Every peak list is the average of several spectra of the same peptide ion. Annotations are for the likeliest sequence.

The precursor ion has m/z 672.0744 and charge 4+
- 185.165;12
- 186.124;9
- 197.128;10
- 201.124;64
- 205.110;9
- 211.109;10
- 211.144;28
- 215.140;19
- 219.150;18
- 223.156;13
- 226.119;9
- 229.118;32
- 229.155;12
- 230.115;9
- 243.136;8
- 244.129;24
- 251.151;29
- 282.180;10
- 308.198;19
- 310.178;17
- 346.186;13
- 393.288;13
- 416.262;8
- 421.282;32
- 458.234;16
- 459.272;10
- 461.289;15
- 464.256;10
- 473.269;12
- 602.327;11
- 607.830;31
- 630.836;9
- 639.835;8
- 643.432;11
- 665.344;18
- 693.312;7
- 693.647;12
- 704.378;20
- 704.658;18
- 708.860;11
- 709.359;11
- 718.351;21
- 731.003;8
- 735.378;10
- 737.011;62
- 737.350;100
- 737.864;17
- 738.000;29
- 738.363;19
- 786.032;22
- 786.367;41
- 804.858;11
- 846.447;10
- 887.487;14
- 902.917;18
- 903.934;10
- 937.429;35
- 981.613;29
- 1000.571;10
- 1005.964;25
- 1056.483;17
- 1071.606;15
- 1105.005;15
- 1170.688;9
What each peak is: y4 (416.262), y6 (602.327), y11(2+) (607.830), y12(2+) (665.344), y13(2+) (708.860), b2 (229.118), b2-18 (211.109), b3-18 (310.178), a2 (201.124), y13(2+) iso1 (709.359)
Interpretation: EVVFPTHCPVCGSDVERVEGEAVAR
Chance of being right: 90%
Modifications: none
Chemical formula: C114H181N33O38S2
Calculated mass: 2684.2687 Da
Matched intensity: 18%
From protein: DNA ligase (ligA, P15042)
Residues: 401-425
Protein's organism: Escherichia coli

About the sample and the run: The sample was sourced from Escherichia coli. Note that fragmentation was by HCD.